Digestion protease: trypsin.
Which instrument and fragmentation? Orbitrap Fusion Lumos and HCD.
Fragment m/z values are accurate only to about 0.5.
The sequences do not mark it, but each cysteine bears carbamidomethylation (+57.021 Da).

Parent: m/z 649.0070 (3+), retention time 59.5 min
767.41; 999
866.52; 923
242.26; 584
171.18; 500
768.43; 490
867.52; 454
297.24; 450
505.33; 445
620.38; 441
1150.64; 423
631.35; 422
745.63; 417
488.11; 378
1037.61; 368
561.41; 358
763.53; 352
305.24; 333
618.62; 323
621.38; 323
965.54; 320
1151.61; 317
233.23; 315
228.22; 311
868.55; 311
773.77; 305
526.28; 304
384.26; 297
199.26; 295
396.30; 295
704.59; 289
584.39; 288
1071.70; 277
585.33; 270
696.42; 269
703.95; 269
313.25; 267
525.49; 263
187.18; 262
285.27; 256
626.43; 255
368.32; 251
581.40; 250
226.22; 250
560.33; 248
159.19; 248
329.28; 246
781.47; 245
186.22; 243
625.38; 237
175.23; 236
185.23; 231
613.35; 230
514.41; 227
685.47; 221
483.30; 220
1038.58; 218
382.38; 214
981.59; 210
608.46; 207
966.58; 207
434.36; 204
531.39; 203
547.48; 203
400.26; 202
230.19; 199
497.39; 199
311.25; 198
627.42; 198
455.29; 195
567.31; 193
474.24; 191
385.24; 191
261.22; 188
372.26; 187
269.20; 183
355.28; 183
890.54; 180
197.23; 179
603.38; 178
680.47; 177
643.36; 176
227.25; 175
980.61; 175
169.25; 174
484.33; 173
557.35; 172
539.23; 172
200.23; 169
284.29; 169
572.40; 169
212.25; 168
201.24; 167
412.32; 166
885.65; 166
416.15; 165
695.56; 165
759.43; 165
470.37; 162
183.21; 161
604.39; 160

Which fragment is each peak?
m/z 305.24: y3 +SAK
m/z 434.36: y4 +E
m/z 505.33: y5 +A
m/z 620.38: y6 +D
m/z 767.41: y7 +F
m/z 866.52: y8 +V
m/z 965.54: y9 +V
m/z 547.48: y10^2 +Q
m/z 1150.64: y11 +G
m/z 773.77: y16^2
m/z 171.18: b2 +GL
m/z 242.26: b3 +A
m/z 313.25: b4 +A
m/z 400.26: b5 +S
m/z 497.39: b6 +P
m/z 980.61: b12
m/z 285.27: a4
m/z 372.26: a5
m/z 625.38: b8 or y12^2
m/z 696.42: b9 or y14^2
m/z 643.36: prec-H2O^3
m/z 768.43: y7 M+1
m/z 867.52: y8 M+1
m/z 966.58: y9 M+1
m/z 1151.61: y11 M+1

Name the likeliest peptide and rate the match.
1. GLAASPGAAVGQVVFDAESAK - very strong

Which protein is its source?
Pyruvate, phosphate dikinase (Tb11.02.4150, Q385E1), residues 423 to 443.

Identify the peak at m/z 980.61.
The peak at m/z 980.61 is b12: the first 12 residues (GLAASPGAAVGQ), charge 1+.

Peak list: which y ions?
y3, y4, y5, y6, y7, y8, y9, y10, y11 and y16.

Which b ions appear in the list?
b2, b3, b4, b5, b6 and b12.